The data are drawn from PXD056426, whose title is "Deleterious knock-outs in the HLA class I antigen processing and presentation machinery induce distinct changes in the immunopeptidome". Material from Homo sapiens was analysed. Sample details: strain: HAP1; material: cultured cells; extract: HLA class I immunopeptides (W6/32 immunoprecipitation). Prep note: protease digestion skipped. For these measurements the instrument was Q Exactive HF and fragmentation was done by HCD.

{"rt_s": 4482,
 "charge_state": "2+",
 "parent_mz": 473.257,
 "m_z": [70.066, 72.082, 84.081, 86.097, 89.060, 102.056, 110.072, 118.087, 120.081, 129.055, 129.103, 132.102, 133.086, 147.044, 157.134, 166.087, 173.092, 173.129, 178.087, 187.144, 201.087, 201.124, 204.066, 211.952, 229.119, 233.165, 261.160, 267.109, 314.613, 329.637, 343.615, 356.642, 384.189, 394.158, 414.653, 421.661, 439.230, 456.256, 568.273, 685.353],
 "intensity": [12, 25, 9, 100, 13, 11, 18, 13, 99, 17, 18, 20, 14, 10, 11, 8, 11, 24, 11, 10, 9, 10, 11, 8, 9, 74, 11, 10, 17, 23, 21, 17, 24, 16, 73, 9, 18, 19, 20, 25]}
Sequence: FLSTLHEV (moderate)
Ion assignments:
86.097 imm. L/I
120.081 imm. F
233.165 a2
685.353 y6
72.082 imm. V
173.129 internal-LS-CO
384.189 y3
439.230 internal-STLH
110.072 imm. H
118.087 y1
261.160 b2
102.056 imm. E
267.109 internal-HE
201.124 internal-LS
229.119 y2-H2O